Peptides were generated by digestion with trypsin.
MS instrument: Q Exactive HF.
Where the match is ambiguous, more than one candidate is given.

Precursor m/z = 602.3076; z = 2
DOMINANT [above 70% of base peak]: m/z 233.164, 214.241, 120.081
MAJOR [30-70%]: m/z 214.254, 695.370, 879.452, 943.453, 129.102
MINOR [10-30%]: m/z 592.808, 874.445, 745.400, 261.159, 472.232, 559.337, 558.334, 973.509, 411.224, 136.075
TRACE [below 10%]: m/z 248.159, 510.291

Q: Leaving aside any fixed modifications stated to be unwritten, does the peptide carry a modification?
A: Yes. Modification(s): oxidation on M4.

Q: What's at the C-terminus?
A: That is lysine (K).

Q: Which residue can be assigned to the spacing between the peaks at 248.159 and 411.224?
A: The separation is 163.065, consistent with tyrosine (Y) at residue mass 163.063.

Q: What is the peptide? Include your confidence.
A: FITM[+15.9949]GQVYTK
Confidence in the match: 0.99
Alternatives: -

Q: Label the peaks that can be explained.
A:
m/z 120.081: imm F
m/z 129.102: y1-H2O
m/z 136.075: imm Y
m/z 233.164: a2
m/z 248.159: y2
m/z 261.159: b2
m/z 411.224: y3
m/z 472.232: y8^2
m/z 510.291: y4
m/z 695.370: y6
m/z 879.452: y8-CH4SO
m/z 943.453: y8

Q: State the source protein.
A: 3-polyprenyl-4hydroxybenzoate decarboxylase (NAMH_1077, B9LA18, Nautilia profundicola), residues 147 to 156.

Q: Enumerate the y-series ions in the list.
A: y2, y3, y4, y6 and y8.

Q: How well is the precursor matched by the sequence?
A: m/z (calc) = 602.3075; error = +0.1 ppm.

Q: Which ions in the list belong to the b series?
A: b2.